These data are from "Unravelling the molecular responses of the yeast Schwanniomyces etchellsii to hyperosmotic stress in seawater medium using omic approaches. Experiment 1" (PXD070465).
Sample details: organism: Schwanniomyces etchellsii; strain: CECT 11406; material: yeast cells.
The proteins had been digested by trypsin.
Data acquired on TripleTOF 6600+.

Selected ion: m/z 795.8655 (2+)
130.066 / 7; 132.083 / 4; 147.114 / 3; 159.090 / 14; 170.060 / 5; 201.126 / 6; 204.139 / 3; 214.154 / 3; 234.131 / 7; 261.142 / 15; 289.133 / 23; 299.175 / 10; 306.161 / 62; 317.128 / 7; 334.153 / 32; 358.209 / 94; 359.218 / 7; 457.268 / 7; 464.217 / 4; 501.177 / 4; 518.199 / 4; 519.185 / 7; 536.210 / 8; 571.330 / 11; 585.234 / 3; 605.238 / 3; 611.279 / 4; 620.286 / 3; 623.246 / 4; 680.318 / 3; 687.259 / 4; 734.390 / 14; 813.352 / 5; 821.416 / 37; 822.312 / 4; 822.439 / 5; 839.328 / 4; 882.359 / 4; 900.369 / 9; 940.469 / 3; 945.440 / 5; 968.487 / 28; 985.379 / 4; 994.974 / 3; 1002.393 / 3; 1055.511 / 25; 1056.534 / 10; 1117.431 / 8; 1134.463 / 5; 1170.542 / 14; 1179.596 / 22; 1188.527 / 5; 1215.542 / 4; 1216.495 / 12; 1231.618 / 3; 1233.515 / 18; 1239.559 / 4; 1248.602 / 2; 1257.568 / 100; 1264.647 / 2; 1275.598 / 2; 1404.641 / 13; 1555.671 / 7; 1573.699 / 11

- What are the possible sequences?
  - WFSDSFSYNVPGGK | 99%

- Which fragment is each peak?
  * 147.114 = y1+
* 358.209 = y4+
* 457.268 = y5+
* 571.330 = y6+
* 734.390 = y7+
* 821.416 = y8+
* 968.487 = y9+
* 1055.511 = y10+
* 1170.542 = y11+
* 1257.568 = y12+
* 1404.641 = y13+
* 334.153 = b2+
* 536.210 = b4+
* 623.246 = b5+
* 1134.463 = b9+
* 1233.515 = b10+
* 1239.559 = y12-H2O+
* 620.286 = y12-H2O++
* 518.199 = b4-H2O+
* 605.238 = b5-H2O+
* 839.328 = b7-H2O+
* 1002.393 = b8-H2O+
* 1117.431 = b9-NH3+
* 1216.495 = b10-NH3+
* 306.161 = a2+
* 464.217 = int SYNV
* 159.090 = immonium W

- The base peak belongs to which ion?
  m/z: 1257.568 | Ion: y12+ | Description: the last 12 residues (SDSFSYNVPGGK), charge 1+

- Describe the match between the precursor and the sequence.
  m/z calculated: 795.8648. Resulting error: +0.9 ppm.

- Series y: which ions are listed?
  y1, y4, y5, y6, y7, y8, y9, y10, y11, y12 and y13.

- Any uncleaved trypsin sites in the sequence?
  No.